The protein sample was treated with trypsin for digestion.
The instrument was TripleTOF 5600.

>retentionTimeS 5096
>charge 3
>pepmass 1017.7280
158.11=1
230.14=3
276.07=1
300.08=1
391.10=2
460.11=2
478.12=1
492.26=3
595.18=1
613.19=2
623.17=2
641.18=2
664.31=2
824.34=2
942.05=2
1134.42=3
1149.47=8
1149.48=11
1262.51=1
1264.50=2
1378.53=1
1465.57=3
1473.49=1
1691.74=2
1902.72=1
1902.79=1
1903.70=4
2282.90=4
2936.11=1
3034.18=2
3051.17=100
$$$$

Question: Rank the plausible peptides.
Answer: DC(+57.02)DSYKPGC(+57.02)ETC(+57.02)ISNDPNNC(+57.02)GDC(+57.02)GKK (near certain, 99%)

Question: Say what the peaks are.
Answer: 3051.17 precursor, 1149.48 y10, 2282.90 y20, 1465.57 y13, 492.26 y4, 1264.50 y11, 623.17 b5-H2O, 460.11 b4-H2O, 641.18 b5, 824.34 y7, 613.19 a5, 664.31 y6, 1902.72 b16, 1378.53 y12, 478.12 b4, 276.07 b2, 2936.11 y25, 1473.49 b12

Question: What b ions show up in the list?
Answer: b2, b4, b5, b12 and b16.

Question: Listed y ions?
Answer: y4, y6, y7, y10, y11, y12, y13, y20 and y25.